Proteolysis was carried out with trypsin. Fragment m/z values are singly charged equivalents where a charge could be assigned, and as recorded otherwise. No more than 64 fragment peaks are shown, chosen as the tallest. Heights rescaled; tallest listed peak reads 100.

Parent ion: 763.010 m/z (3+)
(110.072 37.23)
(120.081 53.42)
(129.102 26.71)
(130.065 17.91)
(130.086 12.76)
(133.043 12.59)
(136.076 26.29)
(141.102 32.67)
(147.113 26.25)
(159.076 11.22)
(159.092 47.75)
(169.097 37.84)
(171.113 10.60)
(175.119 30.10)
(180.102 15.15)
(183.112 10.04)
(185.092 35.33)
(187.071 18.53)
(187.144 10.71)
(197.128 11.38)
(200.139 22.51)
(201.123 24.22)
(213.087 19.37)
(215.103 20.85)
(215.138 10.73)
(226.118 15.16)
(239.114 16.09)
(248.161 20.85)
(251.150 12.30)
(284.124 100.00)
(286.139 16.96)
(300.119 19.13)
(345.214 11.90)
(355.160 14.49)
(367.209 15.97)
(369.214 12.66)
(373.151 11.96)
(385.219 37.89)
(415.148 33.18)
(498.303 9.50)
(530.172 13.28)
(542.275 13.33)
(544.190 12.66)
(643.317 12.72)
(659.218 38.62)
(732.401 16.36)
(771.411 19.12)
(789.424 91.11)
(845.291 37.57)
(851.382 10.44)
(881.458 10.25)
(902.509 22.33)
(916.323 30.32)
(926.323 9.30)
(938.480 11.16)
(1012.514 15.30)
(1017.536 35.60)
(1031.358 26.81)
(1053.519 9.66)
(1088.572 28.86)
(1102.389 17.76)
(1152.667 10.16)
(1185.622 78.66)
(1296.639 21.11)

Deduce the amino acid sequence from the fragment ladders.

Precursor m/z = 763.010, charge = 3+, neutral mass = 2286.008 Da.

y fragments, read from the C-terminus, starting with one water and one proton (19.018):
y1 147.113: +128.095 = K
y2 248.161: +101.048 = T
y3 385.219: +137.058 = H
y4 498.303: +113.084 = L/I
y6 732.401: +234.098 = maybe A + Y, or F + S, or H + P; order not shown
y7 789.424: +57.023 = G
y8 902.509: +113.085 = L/I
y9 1017.536: +115.027 = D
y10 1088.572: +71.036 = A
y11 1185.622: +97.050 = P
MH+ - last y ion: 1101.39 = unidentified residues

The b series goes from the N-terminus, and its starting value is a proton (1.007):
b2 213.087: +212.080 = maybe D + P; order not shown
b3 300.119: +87.032 = S
b4 415.148: +115.029 = D
b5 530.172: +115.024 = D
b6 659.218: +129.046 = E
b7 845.291: +186.073 = W
b8 916.323: +71.032 = A
b9 1031.358: +115.035 = D
b10 1102.389: +71.031 = A

That gives <gap 212.080>SDDEWADAPADLG<gap 234.098>LHTK; these steps do not settle the rest. I and L are not distinguished.

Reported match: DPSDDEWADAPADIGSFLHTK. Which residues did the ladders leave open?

- DP: calculated 212.080, observed 212.080
- SF: calculated 234.100, observed 234.098
The peptide's calculated mass is 2286.008 Da.

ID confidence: 0.85
Not ruled out: PDSDDEWADAPADIGSFLHTK 0.10
Identified fragments for the leading candidate: 284.124 = int DAP; 789.424 = y7; 1185.622 = y11; 120.081 = imm F; 159.092 = imm W; 659.218 = b6; 385.219 = y3; 169.097 = int AP; 845.291 = b7; 110.072 = imm H; 1017.536 = y9; 185.092 = a2; 415.148 = b4; 141.102 = int AP-28; 916.323 = b8; 1088.572 = y10; 1031.358 = b9; 129.102 = y1-18; 147.113 = y1; 902.509 = y8; 248.161 = y2; 213.087 = b2; 300.119 = b3; 771.411 = y7-18; 187.071 = int AD; 1102.389 = b10; 286.139 = int DIG; 732.401 = y6; 239.114 = int HT; 367.209 = y3-18; 355.160 = int ADAP; 530.172 = b5; 130.086 = y1-17; 544.190 = int PSDDE; 251.150 = int LH; 373.151 = int WAD; 159.076 = int AD-28; 171.113 = int IG; 498.303 = y4